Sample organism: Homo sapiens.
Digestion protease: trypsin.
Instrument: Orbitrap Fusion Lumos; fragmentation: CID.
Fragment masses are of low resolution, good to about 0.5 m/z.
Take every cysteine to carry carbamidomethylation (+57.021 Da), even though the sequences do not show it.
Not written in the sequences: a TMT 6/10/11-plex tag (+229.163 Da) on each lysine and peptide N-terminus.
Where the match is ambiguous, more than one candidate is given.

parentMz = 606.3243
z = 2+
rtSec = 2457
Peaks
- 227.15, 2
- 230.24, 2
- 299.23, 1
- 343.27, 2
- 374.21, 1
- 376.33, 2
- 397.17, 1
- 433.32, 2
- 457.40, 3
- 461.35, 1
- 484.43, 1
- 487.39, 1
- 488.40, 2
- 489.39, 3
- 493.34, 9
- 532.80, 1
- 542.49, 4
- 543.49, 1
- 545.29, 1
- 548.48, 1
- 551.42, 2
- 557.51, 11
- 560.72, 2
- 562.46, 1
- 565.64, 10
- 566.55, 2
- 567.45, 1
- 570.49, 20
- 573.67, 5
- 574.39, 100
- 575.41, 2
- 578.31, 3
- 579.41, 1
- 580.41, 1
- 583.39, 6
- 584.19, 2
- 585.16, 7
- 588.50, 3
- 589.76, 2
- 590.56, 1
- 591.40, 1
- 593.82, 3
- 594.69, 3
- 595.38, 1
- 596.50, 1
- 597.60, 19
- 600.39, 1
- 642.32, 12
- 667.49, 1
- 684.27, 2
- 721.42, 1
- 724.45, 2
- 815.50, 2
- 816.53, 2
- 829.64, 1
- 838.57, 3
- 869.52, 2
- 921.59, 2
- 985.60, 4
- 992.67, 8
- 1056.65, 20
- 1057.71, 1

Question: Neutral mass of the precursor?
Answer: With 1.00728 as the proton mass, (m/z − 1.00728) × 2 = 1210.634 Da.

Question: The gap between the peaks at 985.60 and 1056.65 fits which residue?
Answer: The gap is 71.05, which matches alanine (A), residue mass 71.04.

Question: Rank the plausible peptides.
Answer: INIPGNM[Oxidation]AH
Assignment confidence: high
Alternatives: nothing close

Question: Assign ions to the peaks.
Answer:
- b_2, 457.40
- y_4, 488.40
- a_3, 542.49
- b_3, 570.49
- prec-H2O(2+), 597.60
- y_6, 642.32
- b_5, 724.45
- b_6, 838.57
- b_7, 985.60
- b_8, 1056.65
- b_8 iso1, 1057.71

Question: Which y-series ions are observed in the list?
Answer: y4 and y6.